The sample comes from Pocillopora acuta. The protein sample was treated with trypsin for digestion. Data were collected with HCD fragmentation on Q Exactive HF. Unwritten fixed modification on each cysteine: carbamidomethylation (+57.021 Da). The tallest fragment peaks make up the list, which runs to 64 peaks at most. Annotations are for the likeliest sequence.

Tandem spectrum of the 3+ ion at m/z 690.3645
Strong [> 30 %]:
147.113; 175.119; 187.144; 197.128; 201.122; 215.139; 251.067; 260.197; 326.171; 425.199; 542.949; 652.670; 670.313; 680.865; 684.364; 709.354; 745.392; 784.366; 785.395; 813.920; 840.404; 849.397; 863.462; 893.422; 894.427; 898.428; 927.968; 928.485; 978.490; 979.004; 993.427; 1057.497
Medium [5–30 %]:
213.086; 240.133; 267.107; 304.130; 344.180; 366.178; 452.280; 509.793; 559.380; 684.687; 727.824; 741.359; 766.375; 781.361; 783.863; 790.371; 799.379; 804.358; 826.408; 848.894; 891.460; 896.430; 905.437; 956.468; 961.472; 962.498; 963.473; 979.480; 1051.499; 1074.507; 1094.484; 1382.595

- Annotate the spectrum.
  813.920 y15^2 | 147.113 y1 | 187.144 y3^2 | 215.139 b2 | 260.197 y2 | 326.171 b3-H2O | 197.128 b2-H2O | 652.670 y18^3 | 840.404 b16-NH3^2 | 680.865 y13^2 | 745.392 y14^2 | 863.462 y16^2 | 684.364 precursor-H2O^3 | 709.354 b6 | 978.490 y18^2 | 927.968 y17^2 | 267.107 internal HE | 766.375 b7 | 790.371 b15-H2O^2 | 509.793 y9^2 | 848.894 b16^2 | 905.437 b17^2 | 559.380 y5 | 452.280 y8^2 | 1051.499 b10 | 896.430 b17-H2O^2 | 366.178 internal EVH | 684.687 precursor-NH3^3 | 1382.595 b13 | 799.379 b15^2 | 344.180 b3

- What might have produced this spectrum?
  LTEVHEGLGDDSEKSVILK
Confidence: 99%
Alternative assignments: -